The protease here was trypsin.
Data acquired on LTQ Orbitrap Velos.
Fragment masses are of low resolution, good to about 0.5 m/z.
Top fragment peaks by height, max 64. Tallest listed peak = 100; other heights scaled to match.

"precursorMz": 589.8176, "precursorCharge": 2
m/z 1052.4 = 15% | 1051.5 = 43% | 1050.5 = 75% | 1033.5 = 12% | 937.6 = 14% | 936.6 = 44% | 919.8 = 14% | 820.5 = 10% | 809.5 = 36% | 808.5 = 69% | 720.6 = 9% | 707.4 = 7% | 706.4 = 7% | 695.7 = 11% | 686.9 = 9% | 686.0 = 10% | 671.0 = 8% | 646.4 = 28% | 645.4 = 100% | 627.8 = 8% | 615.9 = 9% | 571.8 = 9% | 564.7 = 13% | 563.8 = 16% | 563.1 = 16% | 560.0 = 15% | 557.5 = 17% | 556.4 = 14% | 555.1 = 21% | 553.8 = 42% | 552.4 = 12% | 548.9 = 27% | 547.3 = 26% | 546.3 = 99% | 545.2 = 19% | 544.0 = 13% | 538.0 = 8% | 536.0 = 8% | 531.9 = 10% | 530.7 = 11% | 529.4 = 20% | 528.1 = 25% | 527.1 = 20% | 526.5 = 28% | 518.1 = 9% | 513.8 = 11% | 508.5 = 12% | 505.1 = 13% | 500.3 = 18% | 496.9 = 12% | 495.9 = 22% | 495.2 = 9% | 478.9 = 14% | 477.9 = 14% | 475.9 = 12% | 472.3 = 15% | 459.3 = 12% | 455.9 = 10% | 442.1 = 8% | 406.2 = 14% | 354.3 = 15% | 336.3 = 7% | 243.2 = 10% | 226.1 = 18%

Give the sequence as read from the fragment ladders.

The precursor appears at m/z 589.8176 with charge 2+; its neutral mass is 1177.621 Da.

Beginning at water plus a proton (19.018), read the y ions from the C-terminus:
y 459.3: +440.3 = a gap, left open
y 546.3: +87.0 = S
y 645.4: +99.1 = V
y 808.5: +163.1 = Y
y 936.6: +128.1 = K/Q
y 1050.5: +113.9 = N
Going from the last y ion to the whole peptide (MH+): 128.1 = K/Q

Combined: (K/Q)N(K/Q)YVS[440.3]. These steps give only the mass of each gap.

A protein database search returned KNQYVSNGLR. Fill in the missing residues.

440.3: NGLR, 440.250 by calculation
Calculated mass 1177.620 Da; observed 1177.621 Da.

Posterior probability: 0.99
Annotation: {"226.1": "b2-NH3", "243.2": "b2", "354.3": "b3-NH3", "459.3": "y4", "546.3": "y5", "547.3": "y5 isotope", "645.4": "y6", "646.4": "y6 isotope", "808.5": "y7", "809.5": "y7 isotope", "936.6": "y8", "937.6": "y8 isotope", "1050.5": "y9", "1051.5": "y9 isotope"}